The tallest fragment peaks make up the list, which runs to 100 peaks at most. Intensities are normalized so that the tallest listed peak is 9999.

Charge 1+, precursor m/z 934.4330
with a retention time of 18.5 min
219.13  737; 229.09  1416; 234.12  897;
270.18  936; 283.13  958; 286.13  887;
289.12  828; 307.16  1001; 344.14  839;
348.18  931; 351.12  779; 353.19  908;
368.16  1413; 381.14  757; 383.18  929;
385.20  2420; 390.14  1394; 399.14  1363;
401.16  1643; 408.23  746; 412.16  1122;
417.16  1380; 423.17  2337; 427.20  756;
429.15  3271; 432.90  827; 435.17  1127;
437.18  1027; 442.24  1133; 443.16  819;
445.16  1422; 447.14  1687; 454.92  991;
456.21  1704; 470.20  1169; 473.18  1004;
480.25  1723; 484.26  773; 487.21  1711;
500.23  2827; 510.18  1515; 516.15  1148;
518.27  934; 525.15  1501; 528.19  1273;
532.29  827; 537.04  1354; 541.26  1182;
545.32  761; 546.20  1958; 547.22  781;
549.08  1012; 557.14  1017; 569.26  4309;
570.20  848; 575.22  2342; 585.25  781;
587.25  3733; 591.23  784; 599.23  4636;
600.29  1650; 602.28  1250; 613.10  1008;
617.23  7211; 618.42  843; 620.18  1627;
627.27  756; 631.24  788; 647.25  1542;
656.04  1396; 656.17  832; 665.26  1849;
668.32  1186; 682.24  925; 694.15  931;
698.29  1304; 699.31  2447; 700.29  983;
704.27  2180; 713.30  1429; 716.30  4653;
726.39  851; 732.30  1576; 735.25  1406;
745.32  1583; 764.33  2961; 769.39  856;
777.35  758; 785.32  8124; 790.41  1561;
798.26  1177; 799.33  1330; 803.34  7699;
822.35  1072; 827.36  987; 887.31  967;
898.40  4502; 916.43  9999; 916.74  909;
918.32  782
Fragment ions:
mz,ion
219.13,y2
348.18,y3
665.26,y6
764.33,y7
270.18,b3
385.20,b4
500.23,b5
587.25,b6
716.30,b7
803.34,b8
647.25,y6-H2O
569.26,b6-H2O
698.29,b7-H2O
785.32,b8-H2O
916.43,precursor-H2O
401.16,int AVDD
417.16,int VDDS
Candidate sequences:
- VAVDDSESL, very strong
Mods: none | Elemental formula: C38H63N9O18 | Precursor mass error: -3.6 ppm | Explained intensity: 34% | Bond coverage: 7 of 8 | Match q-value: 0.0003 | Organism: Homo sapiens | Observed mass: 933.426 Da

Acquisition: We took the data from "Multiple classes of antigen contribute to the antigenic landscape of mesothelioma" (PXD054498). Sample origin: Homo sapiens. Sample details: material: pleural effusion cells; clinical group: epithelioid malignant pleural mesothelioma; extract: HLA class I peptides (W6/32 immunoprecipitation). Undigested sample; no protease applied. The instrument was Bruker Daltonics timsTOF series.